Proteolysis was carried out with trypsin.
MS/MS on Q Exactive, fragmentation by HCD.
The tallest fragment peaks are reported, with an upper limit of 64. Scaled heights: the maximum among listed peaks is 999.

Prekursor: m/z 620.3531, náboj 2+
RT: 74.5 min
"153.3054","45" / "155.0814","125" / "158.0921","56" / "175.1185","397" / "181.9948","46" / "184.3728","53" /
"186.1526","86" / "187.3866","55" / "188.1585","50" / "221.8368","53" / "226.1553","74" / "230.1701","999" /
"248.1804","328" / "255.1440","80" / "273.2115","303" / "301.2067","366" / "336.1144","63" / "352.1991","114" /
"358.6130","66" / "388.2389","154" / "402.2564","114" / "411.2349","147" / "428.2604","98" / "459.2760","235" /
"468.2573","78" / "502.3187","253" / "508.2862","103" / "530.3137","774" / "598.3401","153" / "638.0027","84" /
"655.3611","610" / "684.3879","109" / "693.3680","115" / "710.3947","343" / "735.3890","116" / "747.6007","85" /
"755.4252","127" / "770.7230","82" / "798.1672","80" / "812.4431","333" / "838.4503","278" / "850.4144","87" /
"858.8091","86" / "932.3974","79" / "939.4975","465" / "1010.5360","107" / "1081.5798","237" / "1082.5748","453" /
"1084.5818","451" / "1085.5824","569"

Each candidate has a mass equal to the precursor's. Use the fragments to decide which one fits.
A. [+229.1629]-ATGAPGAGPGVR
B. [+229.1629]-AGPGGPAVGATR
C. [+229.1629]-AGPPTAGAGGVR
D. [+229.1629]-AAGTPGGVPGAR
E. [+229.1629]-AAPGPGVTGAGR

Select A ([+229.1629]-ATGAPGAGPGVR). Ion types: b and y; matched: 12 for A, 3 for B, 4 for C, 6 for D and 3 for E.

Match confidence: 99%
Marked peaks: [(155.0814, "PG internal"), (158.0921, "y1-NH3"), (175.1185, "y1"), (230.1701, "cleaved tag"), (273.2115, "a1"), (301.2067, "b1"), (402.2564, "b2"), (411.2349, "y4-NH3"), (428.2604, "y4"), (459.2760, "b3"), (468.2573, "y5-NH3"), (502.3187, "a4"), (530.3137, "b4"), (684.3879, "b6"), (693.3680, "y8-NH3"), (710.3947, "y8"), (755.4252, "b7"), (812.4431, "b8"), (838.4503, "y10"), (939.4975, "y11")]